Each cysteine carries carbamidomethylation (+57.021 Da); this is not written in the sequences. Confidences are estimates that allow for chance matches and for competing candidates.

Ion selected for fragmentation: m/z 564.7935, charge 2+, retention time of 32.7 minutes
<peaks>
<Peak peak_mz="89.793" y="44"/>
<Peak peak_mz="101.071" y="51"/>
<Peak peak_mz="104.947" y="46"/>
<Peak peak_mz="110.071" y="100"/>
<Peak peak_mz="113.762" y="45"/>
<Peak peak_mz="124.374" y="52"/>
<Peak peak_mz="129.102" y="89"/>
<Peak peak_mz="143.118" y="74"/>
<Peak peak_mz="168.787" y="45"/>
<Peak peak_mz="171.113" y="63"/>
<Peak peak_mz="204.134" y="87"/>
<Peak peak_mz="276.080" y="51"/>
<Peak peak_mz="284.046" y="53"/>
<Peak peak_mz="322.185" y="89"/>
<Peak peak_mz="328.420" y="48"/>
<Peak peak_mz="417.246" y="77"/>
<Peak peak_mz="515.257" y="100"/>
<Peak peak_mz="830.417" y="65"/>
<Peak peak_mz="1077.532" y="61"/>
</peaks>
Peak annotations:
110.071: immonium H
515.257: y9++
129.102: y1-H2O
204.134: y2
417.246: y4
143.118: a2
830.417: y7
171.113: b2
101.071: immonium Q
Call: VAQEHFGK(+27.99)GK, probability 90%
Elemental formula: C50H77N15O15; Precursor error: +0.1 ppm; Backbone bonds with an ion: 5 of 9; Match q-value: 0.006; Source protein: Serotransferrin (Tf, Q921I1); Species: Mus musculus

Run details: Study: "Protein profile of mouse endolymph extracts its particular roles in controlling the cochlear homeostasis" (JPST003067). The sample was taken from Mus musculus. The sample: strain: C57BL/6J. Digestion protease: trypsin. Note that the instrument was Q Exactive.